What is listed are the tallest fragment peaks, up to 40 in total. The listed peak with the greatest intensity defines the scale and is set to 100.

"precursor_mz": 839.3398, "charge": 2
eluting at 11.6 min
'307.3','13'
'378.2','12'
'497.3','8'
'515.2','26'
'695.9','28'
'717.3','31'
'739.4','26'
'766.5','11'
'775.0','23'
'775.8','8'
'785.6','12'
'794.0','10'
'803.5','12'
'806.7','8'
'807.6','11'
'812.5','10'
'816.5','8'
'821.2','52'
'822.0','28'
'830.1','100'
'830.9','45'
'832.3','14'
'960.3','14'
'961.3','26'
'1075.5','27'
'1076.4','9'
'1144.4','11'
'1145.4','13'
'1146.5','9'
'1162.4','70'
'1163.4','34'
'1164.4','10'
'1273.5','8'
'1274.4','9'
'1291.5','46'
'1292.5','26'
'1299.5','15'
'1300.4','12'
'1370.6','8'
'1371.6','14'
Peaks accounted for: 307.3 (y2 +C(cam)K), 378.2 (y3 +A), 515.2 (y4 +H), 832.3 (y7 +DSD), 1075.5 (y9 +NE), 1162.4 (y10 +S), 1291.5 (y11 +E), 695.9 (y12^2+ +V), 739.4 (y13^2+ +S), 775.0 (y14^2+ +A), 1371.6 (b13), 497.3 (y4-H2O), 1144.4 (y10-H2O), 1273.5 (y11-H2O), 1274.4 (y11-NH3), 717.3 (y6 or b7), 961.3 (y8 or b9), 1145.4 (b11-H2O or y10-NH3), 830.1 (p-H2O^2+), 1076.4 (y9 isotope), 1292.5 (y11 isotope)
Proposed sequence: EASVESNEDSDHAC(cam)K
Certainty: confident
Mods: carbamidomethylation on C14 | Elemental formula: C64H100N20O31S | Calculated mass: 1676.6584 Da | Precursor mass error: +4.0 ppm | Matched intensity: 63% | Cleavages seen: 10 of 14 | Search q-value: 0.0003 | Precursor neutral mass: 1676.665 Da | Order taken from the database: N7-E8, D9-D11, C14-K15

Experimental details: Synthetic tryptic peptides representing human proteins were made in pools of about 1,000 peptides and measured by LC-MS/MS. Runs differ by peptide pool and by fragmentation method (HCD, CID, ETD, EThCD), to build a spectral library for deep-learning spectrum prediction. The sample: run type: standard; material: synthetic tryptic peptide pool. The fragmentation method was CID, and the measurements were made on Orbitrap Fusion ETD. Expect fragment mass errors of up to 0.5 m/z. The peptides are synthetic standards.